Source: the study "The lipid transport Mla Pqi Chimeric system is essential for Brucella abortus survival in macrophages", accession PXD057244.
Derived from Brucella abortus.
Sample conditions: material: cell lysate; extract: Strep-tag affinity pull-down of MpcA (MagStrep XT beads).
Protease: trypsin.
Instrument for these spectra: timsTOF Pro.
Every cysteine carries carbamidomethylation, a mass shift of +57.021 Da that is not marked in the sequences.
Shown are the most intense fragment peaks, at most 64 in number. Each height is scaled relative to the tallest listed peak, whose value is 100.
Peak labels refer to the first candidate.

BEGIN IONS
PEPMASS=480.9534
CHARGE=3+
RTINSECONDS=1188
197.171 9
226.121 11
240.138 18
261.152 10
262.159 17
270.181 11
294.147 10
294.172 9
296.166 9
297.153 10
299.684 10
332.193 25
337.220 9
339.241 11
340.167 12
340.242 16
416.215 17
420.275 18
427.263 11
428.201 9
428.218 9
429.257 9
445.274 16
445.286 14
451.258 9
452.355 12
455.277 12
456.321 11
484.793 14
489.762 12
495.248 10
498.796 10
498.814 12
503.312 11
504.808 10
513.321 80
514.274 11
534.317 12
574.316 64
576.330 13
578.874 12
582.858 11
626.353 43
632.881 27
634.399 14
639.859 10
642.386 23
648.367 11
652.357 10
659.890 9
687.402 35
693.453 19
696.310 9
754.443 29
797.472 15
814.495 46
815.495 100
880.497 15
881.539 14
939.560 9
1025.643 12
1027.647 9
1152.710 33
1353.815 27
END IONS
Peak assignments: {"y2 +NK": 261.152, "y3 +A": 332.193, "y4 +I": 445.274, "y5 +E": 574.316, "y6 +I": 687.402, "y7 +K": 815.495, "y9 +PI": 1025.643, "y9^2+": 513.321, "y12 +AEK": 1353.815, "b4": 416.215, "b6 +PI": 626.353, "b7 +K": 754.443, "b9^2+ +IE": 498.796, "y7-H2O": 797.472, "y9-NH3^2+": 504.808, "y11-H2O^2+": 632.881, "b5-H2O": 495.248, "int KPI": 339.241}
First choice: SAEKPIKIEIANK
Conf.: firm
Other contenders: none found
PTMs: none; Molecular formula: C64H113N17O20; Theoretical neutral mass: 1439.8348 Da; Precursor mass error: +2.5 ppm; Backbone bonds with an ion: 8 of 12; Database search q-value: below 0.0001; Protein: ADP/GDP-polyphosphate phosphotransferase (BruAb1_0323, Q57F61); Location: 20-32; Taxon: Brucella abortus